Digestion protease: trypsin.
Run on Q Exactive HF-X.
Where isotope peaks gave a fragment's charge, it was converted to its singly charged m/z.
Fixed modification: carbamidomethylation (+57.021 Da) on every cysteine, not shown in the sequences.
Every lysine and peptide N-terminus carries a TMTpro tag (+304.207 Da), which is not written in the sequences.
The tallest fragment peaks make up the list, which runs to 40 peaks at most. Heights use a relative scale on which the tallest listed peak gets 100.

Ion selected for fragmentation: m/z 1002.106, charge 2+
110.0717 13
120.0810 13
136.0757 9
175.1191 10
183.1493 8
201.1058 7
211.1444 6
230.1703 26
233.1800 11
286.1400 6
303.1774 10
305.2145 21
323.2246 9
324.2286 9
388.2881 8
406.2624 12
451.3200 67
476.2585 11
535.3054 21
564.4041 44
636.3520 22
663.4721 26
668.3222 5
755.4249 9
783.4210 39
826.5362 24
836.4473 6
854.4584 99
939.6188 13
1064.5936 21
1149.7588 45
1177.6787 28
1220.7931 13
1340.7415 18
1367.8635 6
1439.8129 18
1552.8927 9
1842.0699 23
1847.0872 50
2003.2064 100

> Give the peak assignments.
y1	451.3200
y2	564.4041
y3	663.4721
y4	826.5362
y5	939.6188
y7	1149.7588
y8	1220.7931
y9	1367.8635
b1	406.2624
b2	535.3054
b3	636.3520
b4	783.4210
b5	854.4584
b7	1064.5936
b8	1177.6787
b9	1340.7415
b10	1439.8129
b11	1552.8927
b5-H2O	836.4473
a4	755.4249
parent	2003.2064
int. PI-CO	183.1493
int. PI	211.1444
int. PIL	324.2286
imm. F	120.0810
imm. Y	136.0757
whole tag	305.2145

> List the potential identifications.
* TETFAPILYVLK	99%

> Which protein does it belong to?
Alpha-aminoadipic semialdehyde dehydrogenase (ALDH7A1, A0A9F2KV25), residues 430 to 441.

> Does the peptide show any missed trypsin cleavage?
Zero missed sites.

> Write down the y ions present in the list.
y1, y2, y3, y4, y5, y7, y8 and y9.